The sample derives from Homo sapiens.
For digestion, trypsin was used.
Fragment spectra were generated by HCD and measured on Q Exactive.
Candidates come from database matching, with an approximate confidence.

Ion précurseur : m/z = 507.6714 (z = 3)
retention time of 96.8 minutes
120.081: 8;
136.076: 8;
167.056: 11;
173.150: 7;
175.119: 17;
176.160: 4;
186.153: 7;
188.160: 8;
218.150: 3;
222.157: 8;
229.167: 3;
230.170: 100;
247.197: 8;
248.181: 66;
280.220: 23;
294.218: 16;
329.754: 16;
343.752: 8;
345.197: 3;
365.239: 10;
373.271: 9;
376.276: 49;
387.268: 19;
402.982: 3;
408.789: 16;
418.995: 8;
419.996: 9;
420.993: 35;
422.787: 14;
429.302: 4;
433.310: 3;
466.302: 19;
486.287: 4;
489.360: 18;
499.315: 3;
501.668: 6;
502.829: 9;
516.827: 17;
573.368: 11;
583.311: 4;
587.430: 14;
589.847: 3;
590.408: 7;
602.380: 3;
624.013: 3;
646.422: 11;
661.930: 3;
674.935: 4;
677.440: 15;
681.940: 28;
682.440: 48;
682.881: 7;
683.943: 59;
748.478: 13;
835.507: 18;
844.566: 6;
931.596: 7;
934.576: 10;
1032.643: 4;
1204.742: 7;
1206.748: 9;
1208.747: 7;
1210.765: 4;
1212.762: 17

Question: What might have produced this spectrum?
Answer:
#1 (+229.16)-K(+229.16)VSASTLK(+229.16) (99%)

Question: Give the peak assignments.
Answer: 376.276 -> y1 +K(+229.16) | 489.360 -> y2 +L | 590.408 -> y3 +T | 677.440 -> y4 +S | 748.478 -> y5 +A | 835.507 -> y6 +S | 934.576 -> y7 +V | 587.430 -> b1 +(+229.16)-K(+229.16) | 294.218 -> b1++ | 343.752 -> b2++ +V | 387.268 -> b3++ +S | 844.566 -> b4 +A | 422.787 -> b4++ | 931.596 -> b5 +S | 466.302 -> b5++ | 1032.643 -> b6 +T | 516.827 -> b6++ | 573.368 -> b7++ +L | 501.668 -> prec-H2O+++ | 230.170 -> whole tag